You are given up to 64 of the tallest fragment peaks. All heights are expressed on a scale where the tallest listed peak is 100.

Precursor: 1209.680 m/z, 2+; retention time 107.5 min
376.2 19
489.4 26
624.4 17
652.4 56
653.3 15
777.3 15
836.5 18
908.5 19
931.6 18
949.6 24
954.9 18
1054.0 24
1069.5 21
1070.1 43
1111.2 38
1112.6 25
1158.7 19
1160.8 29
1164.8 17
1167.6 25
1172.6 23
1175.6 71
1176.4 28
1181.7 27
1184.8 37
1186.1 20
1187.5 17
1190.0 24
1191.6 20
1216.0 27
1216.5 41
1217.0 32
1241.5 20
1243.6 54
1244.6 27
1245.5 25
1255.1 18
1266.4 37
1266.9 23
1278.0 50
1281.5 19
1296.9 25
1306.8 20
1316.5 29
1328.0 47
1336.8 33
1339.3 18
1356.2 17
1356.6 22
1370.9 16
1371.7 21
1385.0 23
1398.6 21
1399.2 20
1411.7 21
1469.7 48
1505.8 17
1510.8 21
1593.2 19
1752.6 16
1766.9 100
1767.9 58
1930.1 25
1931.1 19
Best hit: (+304.21)-ALYPSIYMPAVLEGTGK(+304.21)
ID confidence: 99%
Calculated monoisotopic mass: 2417.3526 Da | Share of listed intensity explained: 43% | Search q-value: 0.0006 | Source protein: Hyaluronidase (HYAL1, F7GHW3) | Species: Macaca mulatta | Measured neutral mass: 2417.345 Da
Fragment ions: b1+ 376.2, b2+ 489.4, a3+ 624.4, b3+ 652.4, b3+ isotope 653.3, y5-H2O+ 777.3, b5+ 836.5, y6+ 908.5, b6-H2O+ 931.6, b6+ 949.6, b7+ 1112.6, y9-NH3+ 1158.7, y9+ 1175.6, y9+ isotope 1176.4, b8+ 1243.6, b8+ isotope 1244.6, y10+ 1306.8, b10+ 1411.7, y11+ 1469.7, b11+ 1510.8, y14+ 1766.9, y14+ isotope 1767.9, y15+ 1930.1, y15+ isotope 1931.1

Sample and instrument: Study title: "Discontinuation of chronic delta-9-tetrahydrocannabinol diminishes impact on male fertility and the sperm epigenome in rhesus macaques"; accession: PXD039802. Sample source (organism): Macaca mulatta. Conditions of this sample: run type: fraction series; material: seminal fluid; mixed conditions: pre-THC, moderate THC, heavy THC and post-discontinuation samples plus pooled reference. The peptides result from digestion with trypsin. The mass spectrometer used for acquisition was Orbitrap Fusion. MS2 resolution: low (0.5 m/z tolerance).